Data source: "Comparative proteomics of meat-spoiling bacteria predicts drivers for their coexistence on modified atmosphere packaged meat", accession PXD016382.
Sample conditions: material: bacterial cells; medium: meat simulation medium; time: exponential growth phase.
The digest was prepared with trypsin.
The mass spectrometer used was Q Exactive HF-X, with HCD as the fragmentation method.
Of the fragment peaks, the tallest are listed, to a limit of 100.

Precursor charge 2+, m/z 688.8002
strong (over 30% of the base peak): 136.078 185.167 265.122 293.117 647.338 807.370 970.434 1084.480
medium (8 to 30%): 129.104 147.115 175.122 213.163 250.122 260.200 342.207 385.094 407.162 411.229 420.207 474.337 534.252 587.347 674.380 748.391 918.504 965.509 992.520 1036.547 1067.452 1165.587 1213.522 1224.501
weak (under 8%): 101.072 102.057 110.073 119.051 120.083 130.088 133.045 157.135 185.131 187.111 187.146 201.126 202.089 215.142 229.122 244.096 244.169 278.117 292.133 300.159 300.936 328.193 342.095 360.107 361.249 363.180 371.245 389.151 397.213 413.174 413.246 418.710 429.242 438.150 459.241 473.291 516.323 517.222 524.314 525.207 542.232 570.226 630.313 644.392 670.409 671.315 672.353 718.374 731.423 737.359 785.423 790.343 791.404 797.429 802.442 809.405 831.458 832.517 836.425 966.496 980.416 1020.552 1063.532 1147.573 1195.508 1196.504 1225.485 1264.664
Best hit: YENYC[Carbamidomethyl]LNGGMR, secure
Matched intensity: 53%
Backbone bonds with an ion: 8 of 10
Observed mass: 1375.586 Da
Residues the ladder does not order: G8-M10
What each peak is: 175.122 -> y1; 420.207 -> y4; 534.252 -> y5; 647.338 -> y6; 807.370 -> y7; 970.434 -> y8; 1084.480 -> y9; 1213.522 -> y10; 293.117 -> b2; 407.162 -> b3; 570.226 -> b4; 517.222 -> y5-17; 630.313 -> y6-17; 790.343 -> y7-17; 1067.452 -> y9-17; 1195.508 -> y10-18; 1196.504 -> y10-17; 389.151 -> b3-18; 265.122 -> a2; 542.232 -> a4; 244.096 -> int(EN); 250.122 -> int(NY-28); 278.117 -> int(NY); 438.150 -> int(NYC[Carbamidomethyl]); 102.057 -> E immonium; 133.045 -> C(cam) immonium; 136.078 -> Y immonium
Looks chimeric with: IVEAYQSPETIK [z=2] - 147.115 -> y1; 213.163 -> b2; 260.200 -> y2; 342.207 -> b3; 361.249 -> y3; 413.246 -> b4; 587.347 -> y5; 674.380 -> y6; 791.404 -> b7; 802.442 -> y7; 965.509 -> y8; 1036.547 -> y9; 1165.587 -> y10; 1264.664 -> y11